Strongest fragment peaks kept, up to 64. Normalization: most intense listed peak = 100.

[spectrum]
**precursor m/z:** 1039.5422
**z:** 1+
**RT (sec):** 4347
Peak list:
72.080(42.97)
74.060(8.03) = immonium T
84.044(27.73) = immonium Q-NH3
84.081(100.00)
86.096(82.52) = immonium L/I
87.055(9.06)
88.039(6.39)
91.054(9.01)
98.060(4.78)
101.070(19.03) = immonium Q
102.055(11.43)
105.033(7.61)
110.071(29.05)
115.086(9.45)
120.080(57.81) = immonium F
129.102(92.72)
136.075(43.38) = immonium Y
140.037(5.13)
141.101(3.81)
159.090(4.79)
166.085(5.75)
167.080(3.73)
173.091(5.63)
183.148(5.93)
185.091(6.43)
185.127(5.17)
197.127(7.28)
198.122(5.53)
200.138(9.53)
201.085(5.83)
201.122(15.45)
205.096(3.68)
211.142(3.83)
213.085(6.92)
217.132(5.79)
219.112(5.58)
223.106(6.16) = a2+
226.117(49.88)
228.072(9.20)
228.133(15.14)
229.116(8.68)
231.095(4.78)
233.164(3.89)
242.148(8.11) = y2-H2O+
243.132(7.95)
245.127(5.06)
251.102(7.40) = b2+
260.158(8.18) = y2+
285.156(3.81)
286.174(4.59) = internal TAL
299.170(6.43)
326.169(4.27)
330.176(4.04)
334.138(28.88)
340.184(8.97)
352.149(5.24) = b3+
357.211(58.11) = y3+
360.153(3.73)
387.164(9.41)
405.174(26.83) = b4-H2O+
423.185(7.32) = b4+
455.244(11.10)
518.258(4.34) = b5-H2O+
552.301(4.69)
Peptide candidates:
#1 SYTALFPQL 0.99
Formula: C50H74N10O14
Calculated monoisotopic mass: 1038.5386 Da
Precursor mass error: -3.5 ppm
Matched intensity: 37%
Source protein: Bridge-like lipid transfer protein family member 2 (BLTP2, Q14667)
Neutral mass: 1038.535 Da

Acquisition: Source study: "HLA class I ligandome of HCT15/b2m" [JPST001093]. Source species: Homo sapiens. Sample preparation did not include digestion with a protease. The spectra were recorded on Q Exactive.